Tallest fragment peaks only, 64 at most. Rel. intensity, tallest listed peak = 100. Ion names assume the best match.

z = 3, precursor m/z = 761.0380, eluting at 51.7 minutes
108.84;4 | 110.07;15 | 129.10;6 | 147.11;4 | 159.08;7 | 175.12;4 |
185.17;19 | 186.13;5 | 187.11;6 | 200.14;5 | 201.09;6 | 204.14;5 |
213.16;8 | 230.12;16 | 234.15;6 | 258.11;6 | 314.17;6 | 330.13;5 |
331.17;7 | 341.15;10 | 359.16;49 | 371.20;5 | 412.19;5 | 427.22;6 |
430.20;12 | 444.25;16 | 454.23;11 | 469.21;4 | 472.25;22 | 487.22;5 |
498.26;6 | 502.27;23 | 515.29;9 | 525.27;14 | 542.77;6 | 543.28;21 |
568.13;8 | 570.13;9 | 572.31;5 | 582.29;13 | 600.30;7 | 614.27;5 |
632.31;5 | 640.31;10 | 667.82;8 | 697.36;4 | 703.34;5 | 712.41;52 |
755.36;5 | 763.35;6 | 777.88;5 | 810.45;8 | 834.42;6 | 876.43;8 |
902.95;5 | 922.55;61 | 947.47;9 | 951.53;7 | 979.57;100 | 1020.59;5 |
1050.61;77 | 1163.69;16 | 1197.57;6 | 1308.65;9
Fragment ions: 110.07 -> immonium H, 129.10 -> y_1-18, 147.11 -> y_1, 186.13 -> y_2-18, 187.11 -> a_2, 204.14 -> y_2, 330.13 -> b_3, 542.77 -> y_11(2+), 614.27 -> b_5, 632.31 -> y_7, 667.82 -> b_12(2+), 703.34 -> b_13(2+), 755.36 -> prec-17(3+), 763.35 -> y_8, 777.88 -> y_16(2+), 834.42 -> y_17(2+), 876.43 -> y_9, 902.95 -> y_18(2+), 947.47 -> y_10, 1197.57 -> b_11
Sequences that fit:
* DVDFHLGNAEVHALMGENGAGK | tentative, 50%
* DVDFHIGNAEVHALMGENGAGK | tentative, 50%
Probable second peptide in the scan: TGAEIAGPIPLPTER/2 at m/z 761.43, with 159.08 -> b_2, 175.12 -> y_1, 230.12 -> b_3, 359.16 -> b_4, 472.25 -> b_5, 502.27 -> y_4, 543.28 -> b_6, 600.30 -> b_7, 697.36 -> b_8, 712.41 -> y_6, 810.45 -> b_9, 922.55 -> y_8, 979.57 -> y_9, 1020.59 -> b_11, 1050.61 -> y_10, 1163.69 -> y_11

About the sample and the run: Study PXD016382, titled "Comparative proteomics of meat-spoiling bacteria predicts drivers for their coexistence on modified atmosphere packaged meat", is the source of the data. Conditions of this sample: material: bacterial cells; medium: meat simulation medium; time: exponential growth phase. Peptides were generated by digestion with trypsin. Fragmentation was carried out by HCD, with Q Exactive HF-X as the instrument.